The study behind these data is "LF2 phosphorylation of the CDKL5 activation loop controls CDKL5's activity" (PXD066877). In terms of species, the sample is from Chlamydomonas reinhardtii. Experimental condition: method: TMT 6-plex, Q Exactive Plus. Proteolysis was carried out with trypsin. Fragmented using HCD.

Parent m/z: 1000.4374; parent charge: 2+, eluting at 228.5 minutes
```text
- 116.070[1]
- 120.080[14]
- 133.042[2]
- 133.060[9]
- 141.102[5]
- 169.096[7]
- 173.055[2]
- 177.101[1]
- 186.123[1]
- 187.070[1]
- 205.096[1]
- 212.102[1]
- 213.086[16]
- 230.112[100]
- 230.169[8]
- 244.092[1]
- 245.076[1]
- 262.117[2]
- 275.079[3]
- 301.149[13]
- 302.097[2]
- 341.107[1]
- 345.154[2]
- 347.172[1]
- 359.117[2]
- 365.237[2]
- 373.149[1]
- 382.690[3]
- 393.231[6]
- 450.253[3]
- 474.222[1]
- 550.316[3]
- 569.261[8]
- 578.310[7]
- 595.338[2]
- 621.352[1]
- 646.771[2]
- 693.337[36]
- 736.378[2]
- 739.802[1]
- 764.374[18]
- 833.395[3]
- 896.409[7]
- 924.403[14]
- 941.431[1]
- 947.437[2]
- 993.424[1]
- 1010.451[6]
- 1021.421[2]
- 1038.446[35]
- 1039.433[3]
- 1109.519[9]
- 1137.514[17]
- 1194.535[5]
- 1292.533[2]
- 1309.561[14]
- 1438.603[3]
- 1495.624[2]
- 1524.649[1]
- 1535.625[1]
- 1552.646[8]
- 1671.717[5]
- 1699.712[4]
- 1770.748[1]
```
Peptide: (+229.16)-YGQDAC(+57.02)NVGDEGGFAPN
How sure: confident
Molecular formula: C81[13C]4H123N22[15N]O31S
Error: +1.1 ppm
Share of listed intensity explained: 92%
Cleavages seen: 16 of 16
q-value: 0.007
Neutral mass: 1998.860 Da
Residues whose order the peaks leave open: none
Marked peaks: y1 = 133.060, y2 = 230.112, y3 = 301.149, b1 = 393.231, b2 = 450.253, b3 = 578.310, b4 = 693.337, b5 = 764.374, b6 = 924.403, b7 = 1038.446, b8 = 1137.514, b9 = 1194.535, b10 = 1309.561, b11 = 1438.603, b12 = 1495.624, b13 = 1552.646, b14 = 1699.712, b15 = 1770.748, y2-H2O = 212.102, y2-NH3 = 213.086, b7-NH3 = 1021.421, b10-NH3 = 1292.533, b13-NH3 = 1535.625, a1 = 365.237, a3 = 550.316, a5 = 736.378, a6 = 896.409, a7 = 1010.451, a8 = 1109.519, a13 = 1524.649, a14 = 1671.717, internal AP-CO = 141.102, internal AP = 169.096, internal GD = 173.055, internal GF-CO = 177.101, internal DA = 187.070, internal GF = 205.096, internal QD = 244.092, internal DE = 245.076, internal GGF = 262.117, internal C(+57.02)N = 275.079, internal GDE = 302.097, internal GDEG = 359.117, F immonium = 120.080, C(cam) immonium = 133.042, tag ion = 230.169